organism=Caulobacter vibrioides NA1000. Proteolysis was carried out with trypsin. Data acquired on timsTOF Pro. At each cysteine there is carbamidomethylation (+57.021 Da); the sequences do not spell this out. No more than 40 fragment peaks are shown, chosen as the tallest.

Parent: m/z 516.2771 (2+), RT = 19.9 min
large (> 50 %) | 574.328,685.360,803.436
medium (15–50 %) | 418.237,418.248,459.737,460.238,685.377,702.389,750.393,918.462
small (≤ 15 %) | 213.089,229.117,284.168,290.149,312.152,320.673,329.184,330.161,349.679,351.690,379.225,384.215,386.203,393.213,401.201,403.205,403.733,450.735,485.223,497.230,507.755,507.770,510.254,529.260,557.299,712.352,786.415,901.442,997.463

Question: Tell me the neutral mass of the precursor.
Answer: The calculation (m/z − 1.00728) × 2 returns 1030.540 Da.

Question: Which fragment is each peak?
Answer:
290.149,y2 +DR
418.237,y3 +K
574.328,y5 +GV
702.389,y6 +Q
803.436,y7 +T
918.462,y8 +D
459.737,y8++
229.117,b2 +LD
330.161,b3 +T
557.299,y5-NH3
685.360,y6-NH3
786.415,y7-NH3
393.213,y7-H2O++
901.442,y8-NH3
450.735,y8-H2O++
312.152,b3-H2O
497.230,b5-H2O
507.770,parent-NH3++
386.203,int TQGV

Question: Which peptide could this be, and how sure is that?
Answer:
- LDTQGVKDR (99%)

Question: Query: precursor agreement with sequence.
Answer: Compared with the calculated m/z (516.2776), the error amounts to -1.0 ppm.